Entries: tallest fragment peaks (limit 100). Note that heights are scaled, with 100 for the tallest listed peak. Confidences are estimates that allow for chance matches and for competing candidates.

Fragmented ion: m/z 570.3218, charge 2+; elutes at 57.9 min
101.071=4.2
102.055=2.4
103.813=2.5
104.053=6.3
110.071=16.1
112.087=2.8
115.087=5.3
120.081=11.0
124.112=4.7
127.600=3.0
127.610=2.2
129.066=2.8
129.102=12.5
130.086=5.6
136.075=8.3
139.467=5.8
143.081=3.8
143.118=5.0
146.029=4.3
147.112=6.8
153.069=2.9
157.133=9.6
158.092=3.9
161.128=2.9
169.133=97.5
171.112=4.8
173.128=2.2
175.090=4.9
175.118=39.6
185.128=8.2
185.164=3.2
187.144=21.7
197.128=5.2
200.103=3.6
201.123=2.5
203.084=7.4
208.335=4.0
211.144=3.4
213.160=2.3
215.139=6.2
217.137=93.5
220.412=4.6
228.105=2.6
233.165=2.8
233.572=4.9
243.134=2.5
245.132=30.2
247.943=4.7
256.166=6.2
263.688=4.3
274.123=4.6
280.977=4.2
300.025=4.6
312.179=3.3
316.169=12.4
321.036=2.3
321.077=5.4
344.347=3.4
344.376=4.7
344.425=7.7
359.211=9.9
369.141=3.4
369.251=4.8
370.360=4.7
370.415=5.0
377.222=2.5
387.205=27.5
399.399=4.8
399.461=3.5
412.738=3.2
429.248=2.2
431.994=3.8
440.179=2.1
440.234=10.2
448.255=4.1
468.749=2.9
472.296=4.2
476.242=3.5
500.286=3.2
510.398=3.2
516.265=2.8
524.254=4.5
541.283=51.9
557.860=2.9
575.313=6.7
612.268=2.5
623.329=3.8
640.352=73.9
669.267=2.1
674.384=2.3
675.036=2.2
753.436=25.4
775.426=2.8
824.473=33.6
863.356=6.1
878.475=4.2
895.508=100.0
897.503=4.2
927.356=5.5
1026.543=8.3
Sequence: LMAAIVTQHR (99%)
Modifications: none
Chemical formula: C49H86N16O13S
Error: +0.8 ppm
Cleavages seen: 9 of 9
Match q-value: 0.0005
Source protein: Glycerol-3-phosphate acyltransferase (plsB, P58130)
Precursor neutral mass: 1138.629 Da
What each peak is: y8 at 895.51, a2 at 217.14, y5 at 640.35, y4 at 541.28, y1 at 175.12, y7 at 824.47, b2 at 245.13, b4 at 387.21, y6 at 753.44, Imm-H at 110.07, b3 at 316.17, y3 at 440.23, a4 at 359.21, internal AI-CO at 157.13, y9 at 1026.54, internal AI at 185.13, internal MA at 203.08, Imm-M at 104.05, internal AAI at 256.17, internal AA-CO at 115.09, internal MA-CO at 175.09, internal MAA at 274.12, y4-NH3 at 524.25, a5 at 472.30, Imm-Q at 101.07, y8-NH3 at 878.48, y8(2+) at 448.26, y1-NH3 at 158.09, y5-NH3 at 623.33, internal AA at 143.08, y2 at 312.18, y7(2+) at 412.74, b5 at 500.29, internal IV-CO at 185.16, Imm-R-NH3 at 112.09, y6(2+) at 377.22, internal VT at 201.12, internal IV at 213.16, internal VT-CO at 173.13

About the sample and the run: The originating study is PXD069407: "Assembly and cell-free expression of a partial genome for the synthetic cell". The protease here was trypsin. MS/MS acquired on Q Exactive.